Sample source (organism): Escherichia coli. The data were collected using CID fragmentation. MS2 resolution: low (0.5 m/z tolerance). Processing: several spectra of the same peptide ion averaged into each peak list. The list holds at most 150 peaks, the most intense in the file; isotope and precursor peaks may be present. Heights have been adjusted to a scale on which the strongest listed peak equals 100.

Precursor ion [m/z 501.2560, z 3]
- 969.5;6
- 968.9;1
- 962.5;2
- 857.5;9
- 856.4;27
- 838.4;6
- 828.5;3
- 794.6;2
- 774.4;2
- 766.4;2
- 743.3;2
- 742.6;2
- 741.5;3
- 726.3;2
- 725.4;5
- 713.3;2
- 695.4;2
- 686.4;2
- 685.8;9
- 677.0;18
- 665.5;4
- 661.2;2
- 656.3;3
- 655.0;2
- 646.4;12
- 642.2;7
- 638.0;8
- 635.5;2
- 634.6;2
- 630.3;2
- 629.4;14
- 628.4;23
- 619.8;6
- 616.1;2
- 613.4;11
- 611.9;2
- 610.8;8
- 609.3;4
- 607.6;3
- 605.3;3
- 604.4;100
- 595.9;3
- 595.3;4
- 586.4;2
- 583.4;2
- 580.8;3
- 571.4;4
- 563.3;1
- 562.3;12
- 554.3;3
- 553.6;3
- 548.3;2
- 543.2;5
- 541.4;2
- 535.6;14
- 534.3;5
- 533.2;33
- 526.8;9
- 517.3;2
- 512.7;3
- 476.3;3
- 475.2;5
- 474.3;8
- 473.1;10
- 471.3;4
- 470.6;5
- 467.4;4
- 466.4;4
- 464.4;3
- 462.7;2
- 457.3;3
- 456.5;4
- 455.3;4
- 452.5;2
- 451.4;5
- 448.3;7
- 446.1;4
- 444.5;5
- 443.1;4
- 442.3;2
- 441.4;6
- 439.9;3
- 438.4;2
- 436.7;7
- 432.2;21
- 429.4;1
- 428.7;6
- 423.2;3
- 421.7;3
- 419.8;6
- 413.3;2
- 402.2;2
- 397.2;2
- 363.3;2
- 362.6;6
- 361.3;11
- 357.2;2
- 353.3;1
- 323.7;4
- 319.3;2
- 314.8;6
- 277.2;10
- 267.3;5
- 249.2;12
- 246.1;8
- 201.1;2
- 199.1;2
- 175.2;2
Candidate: LYTDYSLLTADAR, 99%
Matched intensity: 47%
Protein: Polyphosphate kinase (ppk, P0A7B1)
Protein positions: 467-479
Residues the ladder does not order: L1-Y2, T3-Y5
Identified fragments:
175.2	y1
246.1	y2
249.2	a2
277.2	b2
361.3	y3
432.2	y4
526.8	b9-H2O++
533.2	y5
534.3	y5 isotope
535.6	b9++
562.3	b10-H2O++
604.4	y11-H2O++
613.4	y11++
646.4	y6
656.3	b5
685.8	y12-H2O++
743.3	b6
856.4	b7
857.5	b7 isotope
969.5	b8